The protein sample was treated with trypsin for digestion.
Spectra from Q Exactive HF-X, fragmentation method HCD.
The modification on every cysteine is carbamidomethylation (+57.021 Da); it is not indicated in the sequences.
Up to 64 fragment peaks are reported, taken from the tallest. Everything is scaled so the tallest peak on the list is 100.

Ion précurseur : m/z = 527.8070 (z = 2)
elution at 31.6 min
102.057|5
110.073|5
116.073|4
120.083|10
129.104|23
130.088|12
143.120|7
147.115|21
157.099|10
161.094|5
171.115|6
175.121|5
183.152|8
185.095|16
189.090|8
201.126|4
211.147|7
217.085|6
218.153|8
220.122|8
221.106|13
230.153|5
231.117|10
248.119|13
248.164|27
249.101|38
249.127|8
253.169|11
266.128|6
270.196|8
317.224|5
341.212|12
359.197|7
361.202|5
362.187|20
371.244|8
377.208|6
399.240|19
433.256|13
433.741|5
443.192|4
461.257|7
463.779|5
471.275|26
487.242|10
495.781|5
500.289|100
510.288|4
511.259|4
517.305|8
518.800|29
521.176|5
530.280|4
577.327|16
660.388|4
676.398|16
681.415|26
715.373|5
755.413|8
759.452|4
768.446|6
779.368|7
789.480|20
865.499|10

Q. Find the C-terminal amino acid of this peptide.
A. Lysine, i.e. K.

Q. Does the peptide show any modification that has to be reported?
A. No, none to report.

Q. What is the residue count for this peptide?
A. 9 amino acid residues.

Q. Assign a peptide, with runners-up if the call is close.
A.
* QHLVSIETK (99%)

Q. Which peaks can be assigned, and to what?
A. imm. E at 102.057, imm. H at 110.073, y1-H2O at 129.104, y1-NH3 at 130.088, y1 at 147.115, y2-H2O at 230.153, b2-H2O at 248.119, y2 at 248.164, b2-NH3 at 249.101, b2 at 266.128, y3-H2O at 359.197, b3-H2O at 361.202, b3-NH3 at 362.187, y3 at 377.208, b4-NH3 at 461.257, y8(2+) at 463.779, p-H2O(2+) at 518.800, y5 at 577.327, b6-H2O at 660.388, y6 at 676.398, y7 at 789.480